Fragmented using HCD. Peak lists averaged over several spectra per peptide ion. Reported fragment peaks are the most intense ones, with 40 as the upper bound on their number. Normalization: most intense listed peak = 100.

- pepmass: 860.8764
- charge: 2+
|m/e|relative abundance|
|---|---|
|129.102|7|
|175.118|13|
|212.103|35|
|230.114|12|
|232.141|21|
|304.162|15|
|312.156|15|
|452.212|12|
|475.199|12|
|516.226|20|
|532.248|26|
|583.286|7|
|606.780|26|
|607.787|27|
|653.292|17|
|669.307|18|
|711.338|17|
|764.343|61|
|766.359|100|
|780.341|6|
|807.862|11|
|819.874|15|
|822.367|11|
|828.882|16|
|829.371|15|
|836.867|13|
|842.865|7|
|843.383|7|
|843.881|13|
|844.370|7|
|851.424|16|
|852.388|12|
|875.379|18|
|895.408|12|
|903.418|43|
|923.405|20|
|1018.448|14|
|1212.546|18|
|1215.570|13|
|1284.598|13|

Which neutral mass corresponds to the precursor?
It comes to 1719.738 Da, via (m/z − 1.00728) × 2.

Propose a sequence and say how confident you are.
{"GTAM(+15.99)N(+15.99)PVDHPHGGGEGR": "99%"}

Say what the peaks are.
y1 175.12, b3-H2O 212.10, b3 230.11, y2 232.14, PVD internal 312.16, y9(2+) 452.21, y6 532.25, y12(2+) 607.79, y7 669.31, y8 766.36, prec-CH4SO(2+) 828.88, prec-CH4SO(2+) M+1 829.37, y9 903.42, y10 1018.45

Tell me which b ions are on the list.
b3.